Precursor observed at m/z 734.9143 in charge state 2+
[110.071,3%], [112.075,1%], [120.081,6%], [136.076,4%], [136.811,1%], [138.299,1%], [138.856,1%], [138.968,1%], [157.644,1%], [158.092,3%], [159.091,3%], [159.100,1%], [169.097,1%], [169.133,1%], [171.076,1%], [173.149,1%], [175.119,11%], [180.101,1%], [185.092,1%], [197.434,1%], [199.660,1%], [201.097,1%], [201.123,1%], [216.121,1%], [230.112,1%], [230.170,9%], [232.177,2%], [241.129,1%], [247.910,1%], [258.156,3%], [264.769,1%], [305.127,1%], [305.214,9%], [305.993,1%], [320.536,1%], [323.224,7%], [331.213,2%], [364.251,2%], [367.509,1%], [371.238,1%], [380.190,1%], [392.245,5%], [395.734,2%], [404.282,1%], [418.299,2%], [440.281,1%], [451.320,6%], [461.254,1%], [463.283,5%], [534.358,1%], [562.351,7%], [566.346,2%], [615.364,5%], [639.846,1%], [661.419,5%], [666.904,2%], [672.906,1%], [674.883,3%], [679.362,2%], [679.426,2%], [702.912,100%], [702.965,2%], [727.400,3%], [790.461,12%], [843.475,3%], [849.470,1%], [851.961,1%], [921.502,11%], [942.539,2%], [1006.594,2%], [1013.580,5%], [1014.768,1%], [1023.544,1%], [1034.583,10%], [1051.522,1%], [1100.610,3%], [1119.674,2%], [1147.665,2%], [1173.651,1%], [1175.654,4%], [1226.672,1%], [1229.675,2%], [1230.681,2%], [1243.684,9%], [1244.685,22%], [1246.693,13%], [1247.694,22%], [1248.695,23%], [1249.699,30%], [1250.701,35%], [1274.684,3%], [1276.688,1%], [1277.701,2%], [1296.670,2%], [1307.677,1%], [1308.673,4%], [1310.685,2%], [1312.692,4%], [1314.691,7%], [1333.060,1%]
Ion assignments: y1 175.12; y5 679.36; b1 392.25; b2 463.28; b3 562.35; b4 661.42; b5 790.46; b6 921.50; b7 1034.58; b8 1147.67; y1-NH3 158.09; y2-CH4SO 258.16; y2-NH3 305.13; y3-CH4SO 371.24; y5-CH4SO 615.36; y7-CH4SO 843.48; y8-CH4SO 942.54; y9-CH4SO 1013.58; b9-H2O 1276.69; a1 364.25; a3 534.36; a7 1006.59; a8 1119.67; prec-CH4SO 2+ 702.91; tag ion 305.21
What it could be:
1) [+304.2071]-SAVVEMLIM[+15.9949]R | 99%
Intensity explained: 42%; Bonds covered: 9 of 9; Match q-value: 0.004; Protein's organism: Homo sapiens

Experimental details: Origin (species): Homo sapiens. enzyme=trypsin. The measurements used Orbitrap Exploris 480 as the mass spectrometer and HCD for fragmentation.